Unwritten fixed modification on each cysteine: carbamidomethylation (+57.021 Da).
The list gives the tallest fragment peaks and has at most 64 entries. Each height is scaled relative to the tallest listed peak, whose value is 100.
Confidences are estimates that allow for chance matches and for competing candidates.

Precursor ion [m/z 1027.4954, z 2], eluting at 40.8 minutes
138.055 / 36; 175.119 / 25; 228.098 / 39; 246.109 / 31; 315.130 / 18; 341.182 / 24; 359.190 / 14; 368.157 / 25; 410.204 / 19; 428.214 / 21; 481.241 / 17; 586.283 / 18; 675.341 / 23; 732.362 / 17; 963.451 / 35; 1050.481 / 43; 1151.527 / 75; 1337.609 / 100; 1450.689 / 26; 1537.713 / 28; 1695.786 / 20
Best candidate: SGTLSASIWTSGSSGPGSASTR [firm, 99%]
Modifications: none
Formula: C84H136N26O34
Calculated monoisotopic mass: 2052.9712 Da
Intensity explained: 83%
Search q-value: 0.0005
Peptide ends: one end was not made by the enzyme
Ion assignments: {"y1": 175.119, "b3-H2O": 228.098, "b3": 246.109, "b4-H2O": 341.182, "b4": 359.190, "b5-H2O": 428.214, "b7-H2O": 586.283, "y7": 675.341, "y8": 732.362, "y11": 963.451, "y12": 1050.481, "y13": 1151.527, "y14": 1337.609, "y15": 1450.689, "y16": 1537.713, "y18": 1695.786}

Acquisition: Sample from Equus caballus. Conditions of this sample: material: synovial fluid; health: healthy; collection: post mortem, abattoir; extract: ProteoMiner low-abundance protein enrichment, on-bead tryptic digest. Enzyme: trypsin. Which instrument? Q Exactive.